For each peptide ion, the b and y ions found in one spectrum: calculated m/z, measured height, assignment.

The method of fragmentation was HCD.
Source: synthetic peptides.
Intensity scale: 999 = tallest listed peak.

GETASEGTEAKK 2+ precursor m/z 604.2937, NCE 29
* 147.113	110 (y1)
* 187.071	460 (b2)
* 275.208	40 (y2)
* 288.119	270 (b3)
* 346.245	140 (y3)
* 359.156	100 (b4)
* 425.219	60 (y8(2+))
* 446.188	30 (b5)
* 460.738	140 (y9(2+))
* 511.262	729 (y10(2+))
* 633.357	370 (y6)
* 762.399	200 (y7)
* 849.431	999 (y8)
* 920.468	470 (y9)
* 1021.516	320 (y10)

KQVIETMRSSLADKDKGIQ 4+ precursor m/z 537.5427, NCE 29
* 147.076	220 (y1)
* 260.160	20 (y2)
* 344.703	30 (y6(2+))
* 356.229	10 (b3)
* 402.217	20 (y7(2+))
* 494.277	20 (y9(2+))
* 517.272	20 (y14(3+))
* 537.292	130 (b9(2+))
* 537.793	999 (y10(2+))
* 560.304	40 (y5)
* 580.808	30 (b10(2+))
* 581.309	20 (y11(2+))
* 597.980	20 (y16(3+))
* 610.996	10 (b16(3+))
* 630.003	10 (b17(3+))
* 631.003	90 (y17(3+))
* 637.350	30 (b11(2+))
* 667.698	140 (b18(3+))
* 672.869	20 (b12(2+))
* 673.690	60 (y18(3+))
* 688.399	10 (y6)
* 730.382	40 (b13(2+))
* 775.404	20 (y14(2+))
* 803.426	20 (y7)
* 839.925	30 (y15(2+))
* 896.467	30 (y16(2+))

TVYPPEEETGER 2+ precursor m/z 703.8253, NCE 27
* 201.123	140 (b2)
* 364.187	40 (b3)
* 473.709	60 (y8(2+))
* 522.236	999 (y9(2+))
* 603.767	250 (y10(2+))
* 720.316	10 (y6)
* 849.358	10 (y7)
* 946.411	190 (y8)
* 1043.464	320 (y9)
* 1206.527	90 (y10)

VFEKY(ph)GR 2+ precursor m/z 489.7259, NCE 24
* 175.119	20 (y1)
* 232.140	20 (y2)
* 247.144	280 (b2)
* 302.136	40 (y4(2+))
* 366.657	300 (y5(2+))
* 376.187	60 (b3)
* 440.192	999 (y6(2+))
* 475.170	170 (y3)
* 603.265	320 (y4)
* 732.308	430 (y5)
* 879.376	100 (y6)

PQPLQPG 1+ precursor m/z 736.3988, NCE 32
* 226.119	999 (b2)
* 301.151	150 (y3)
* 323.171	110 (b3)
* 436.255	370 (b4)
* 511.287	679 (y5)
* 564.314	629 (b5)

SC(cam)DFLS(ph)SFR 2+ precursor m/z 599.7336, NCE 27
* 175.119	170 (y1)
* 248.070	929 (b2)
* 322.187	230 (y2)
* 363.097	999 (b3)
* 510.165	320 (b4)
* 556.218	150 (y8(2+))
* 576.218	330 (y4)
* 623.249	180 (b5)
* 689.302	529 (y5)
* 836.370	480 (y6)
* 951.397	959 (y7)

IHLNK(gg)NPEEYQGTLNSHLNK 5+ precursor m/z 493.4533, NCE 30
* 131.081	110 (y2(2+))
* 147.113	490 (y1)
* 251.150	779 (b2)
* 261.156	460 (y2)
* 356.690	230 (y6(2+))
* 360.711	90 (b5(2+))
* 364.234	300 (b3)
* 374.240	310 (y3)
* 413.233	370 (y7(2+))
* 417.733	230 (b6(2+))
* 463.756	220 (y8(2+))
* 466.259	90 (b7(2+))
* 478.277	250 (b4)
* 492.267	999 (y9(2+))
* 511.299	270 (y4)
* 530.780	260 (b8(2+))
* 543.934	80 (y14(3+))
* 556.296	80 (y10(2+))
* 595.302	699 (b9(2+))
* 598.331	460 (y5)
* 676.833	270 (b10(2+))
* 697.340	70 (b17(3+))
* 702.349	110 (y12(2+))
* 712.374	829 (y6)
* 720.415	240 (b5)
* 825.458	290 (y7)
* 834.458	450 (b6)
* 983.527	70 (y9)
* 1189.596	70 (b9)

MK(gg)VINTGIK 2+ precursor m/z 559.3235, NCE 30
* 147.113	250 (y1)
* 260.197	40 (y2)
* 317.218	60 (y3)
* 374.186	180 (b2)
* 418.266	70 (y4)
* 473.254	110 (b3)
* 493.803	230 (y8(2+))
* 532.309	180 (y5)
* 586.338	40 (b4)
* 645.393	370 (y6)
* 744.461	999 (y7)
* 858.450	50 (b7)
* 971.534	50 (b8)
* 986.599	140 (y8)

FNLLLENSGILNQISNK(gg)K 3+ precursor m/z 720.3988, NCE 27
* 147.113	80 (y1)
* 262.119	999 (b2)
* 375.203	599 (b3)
* 389.251	160 (y2)
* 473.259	90 (y7(2+))
* 488.287	170 (b4)
* 503.294	140 (y3)
* 529.801	50 (y8(2+))
* 590.326	929 (y4)
* 601.371	80 (b5)
* 658.370	90 (y11(2+))
* 703.410	509 (y5)
* 715.392	200 (y12(2+))
* 730.413	70 (b6)
* 779.913	370 (y13(2+))
* 831.468	210 (y6)
* 836.455	969 (y14(2+))
* 892.997	639 (y15(2+))
* 931.488	100 (b8)
* 945.511	450 (y7)
* 949.539	400 (y16(2+))
* 988.510	120 (b9)
* 1007.042	70 (b17(2+))
* 1058.595	350 (y8)
* 1101.594	180 (b10)
* 1214.678	80 (b11)
* 1228.701	100 (y10)
* 1429.776	70 (y12)

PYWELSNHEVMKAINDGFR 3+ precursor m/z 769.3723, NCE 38
* 175.119	400 (y1)
* 261.123	490 (b2)
* 379.209	999 (y3)
* 447.203	100 (b3)
* 460.751	10 (y8(2+))
* 494.236	50 (y4)
* 514.235	20 (b8(2+))
* 576.245	110 (b4)
* 578.757	50 (b9(2+))
* 608.279	210 (y5)
* 689.329	20 (b5)
* 708.856	110 (y12(2+))
* 721.363	260 (y6)
* 765.878	50 (y13(2+))
* 776.361	20 (b6)
* 792.400	609 (y7)
* 809.394	150 (y14(2+))
* 865.936	90 (y15(2+))
* 890.404	20 (b7)
* 920.495	350 (y8)
* 930.457	100 (y16(2+))
* 1023.497	150 (y17(2+))
* 1051.535	460 (y9)
* 1105.028	40 (y18(2+))
* 1150.604	430 (y10)
* 1279.646	270 (y11)
* 1416.705	70 (y12)
* 1617.780	20 (y14)

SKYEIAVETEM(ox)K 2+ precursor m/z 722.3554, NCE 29
* 147.113	210 (y1)
* 216.134	290 (b2)
* 294.148	639 (y2)
* 379.198	120 (b3)
* 423.191	100 (y3)
* 508.240	280 (b4)
* 511.264	10 (b9(2+))
* 524.238	470 (y4)
* 533.260	20 (y9(2+))
* 621.324	539 (b5)
* 649.303	20 (b11(2+))
* 653.281	490 (y5)
* 692.361	300 (b6)
* 752.349	460 (y6)
* 791.430	420 (b7)
* 823.387	999 (y7)
* 920.472	280 (b8)
* 936.471	559 (y8)
* 1021.520	130 (b9)
* 1065.513	350 (y9)
* 1150.563	330 (b10)
* 1228.577	509 (y10)
* 1297.598	170 (b11)